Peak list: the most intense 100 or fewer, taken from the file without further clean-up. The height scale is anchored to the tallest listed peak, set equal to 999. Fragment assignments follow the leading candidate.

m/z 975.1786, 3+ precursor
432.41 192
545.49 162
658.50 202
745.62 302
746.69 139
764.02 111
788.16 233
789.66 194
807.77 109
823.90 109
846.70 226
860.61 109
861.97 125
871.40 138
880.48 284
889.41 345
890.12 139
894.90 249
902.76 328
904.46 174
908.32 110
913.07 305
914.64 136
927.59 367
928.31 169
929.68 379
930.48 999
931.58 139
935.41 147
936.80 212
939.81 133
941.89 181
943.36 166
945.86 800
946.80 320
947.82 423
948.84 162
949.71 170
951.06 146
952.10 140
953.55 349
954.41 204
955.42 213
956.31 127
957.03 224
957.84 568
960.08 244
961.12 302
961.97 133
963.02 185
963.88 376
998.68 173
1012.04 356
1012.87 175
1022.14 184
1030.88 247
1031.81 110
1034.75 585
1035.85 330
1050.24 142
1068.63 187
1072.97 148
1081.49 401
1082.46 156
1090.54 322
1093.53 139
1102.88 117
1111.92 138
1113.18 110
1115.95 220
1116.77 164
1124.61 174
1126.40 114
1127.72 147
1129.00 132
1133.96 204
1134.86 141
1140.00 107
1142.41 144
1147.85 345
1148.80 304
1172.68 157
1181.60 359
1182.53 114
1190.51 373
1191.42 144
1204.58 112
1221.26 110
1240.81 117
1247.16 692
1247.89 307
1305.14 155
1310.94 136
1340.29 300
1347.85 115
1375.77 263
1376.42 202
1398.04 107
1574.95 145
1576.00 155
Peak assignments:
y4 432.41
y5 +L 545.49
y6 +I 658.50
y7 +S 745.62
y8 +T 846.70
y9 +T 947.82
y10 +S 1034.75
y11 +L 1147.85
y12 +Y 1310.94
y13 +S 1398.04
b7 789.66
b8 +I 902.76
b11 +GPA 1127.72
b15(2+) 764.02
b16(2+) +S 807.77
b17(2+) +Y 889.41
b18(2+) +L 945.86
b21(2+) +STT 1090.54
b22(2+) +S 1133.96
b23(2+) +I 1190.51
b18-H2O(2+) 936.80
b20-H2O(2+) 1030.88
y7 M+1 746.69
y9 M+1 948.84
y10 M+1 1035.85
y11 M+1 1148.80
Putative peptide: RADEAVFIGPASAQLSYLSTTSILDAAR, 99%
Mods: none
Formula: C128H207N35O43
Precursor error: +1.8 ppm
Explained intensity: 31%
Bond coverage: 13 of 27
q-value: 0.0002

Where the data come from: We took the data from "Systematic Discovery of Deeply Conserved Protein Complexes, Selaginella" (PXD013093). Species: Selaginella moellendorffii. Proteolysis: trypsin. Instrument = Orbitrap Fusion Lumos. Fragment masses are of low resolution, good to about 0.5 m/z.